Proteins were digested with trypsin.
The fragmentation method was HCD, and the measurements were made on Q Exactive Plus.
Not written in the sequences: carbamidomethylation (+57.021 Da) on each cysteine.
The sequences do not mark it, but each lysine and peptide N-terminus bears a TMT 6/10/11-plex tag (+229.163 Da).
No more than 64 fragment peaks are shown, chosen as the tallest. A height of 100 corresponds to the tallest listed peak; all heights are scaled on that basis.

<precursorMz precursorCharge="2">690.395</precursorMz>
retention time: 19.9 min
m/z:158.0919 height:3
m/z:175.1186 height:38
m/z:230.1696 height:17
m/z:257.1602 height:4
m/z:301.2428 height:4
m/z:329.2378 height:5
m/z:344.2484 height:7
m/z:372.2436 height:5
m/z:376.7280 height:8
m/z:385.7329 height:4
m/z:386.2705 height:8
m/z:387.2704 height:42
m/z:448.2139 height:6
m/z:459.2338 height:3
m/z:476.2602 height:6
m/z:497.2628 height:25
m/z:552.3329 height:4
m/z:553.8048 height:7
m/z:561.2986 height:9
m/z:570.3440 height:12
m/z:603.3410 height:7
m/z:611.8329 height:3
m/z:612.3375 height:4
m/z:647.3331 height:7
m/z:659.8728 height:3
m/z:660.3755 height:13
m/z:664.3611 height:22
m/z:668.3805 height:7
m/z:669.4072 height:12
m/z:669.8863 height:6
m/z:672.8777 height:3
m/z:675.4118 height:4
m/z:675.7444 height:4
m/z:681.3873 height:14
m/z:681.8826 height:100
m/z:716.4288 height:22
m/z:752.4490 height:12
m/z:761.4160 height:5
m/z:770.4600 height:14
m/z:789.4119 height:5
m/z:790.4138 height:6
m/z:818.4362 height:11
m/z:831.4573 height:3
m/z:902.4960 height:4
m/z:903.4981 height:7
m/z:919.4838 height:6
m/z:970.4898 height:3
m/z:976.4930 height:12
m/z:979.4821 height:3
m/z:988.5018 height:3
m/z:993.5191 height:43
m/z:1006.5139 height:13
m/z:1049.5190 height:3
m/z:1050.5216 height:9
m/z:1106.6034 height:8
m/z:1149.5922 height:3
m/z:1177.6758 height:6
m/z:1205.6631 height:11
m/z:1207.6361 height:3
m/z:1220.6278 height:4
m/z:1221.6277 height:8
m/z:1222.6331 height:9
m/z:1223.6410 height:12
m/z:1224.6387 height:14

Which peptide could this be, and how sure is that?
  RYDITDIVR: very strong, 99%

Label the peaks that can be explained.
y1-17 (158.0919) | y1 (175.1186) | whole tag (230.1696) | y2-17 (257.1602) | b1 (386.2705) | y3 (387.2704) | b6^2 (497.2628) | b7^2 (553.8048) | y5 (603.3410) | b3-17 (647.3331) | b3 (664.3611) | precursor-18^2 (681.3873) | precursor-17^2 (681.8826) | y6 (716.4288) | y7 (831.4573) | b6-17 (976.4930) | b6 (993.5191) | b7 (1106.6034) | a8 (1177.6758) | b8 (1205.6631)
Probable second peptide in the scan: VACQTIPFGR, charge 2, m/z 689.38; its peaks: y4 (476.2602) | b5 (789.4119) | b6 (902.4960) | y9 (1049.5190)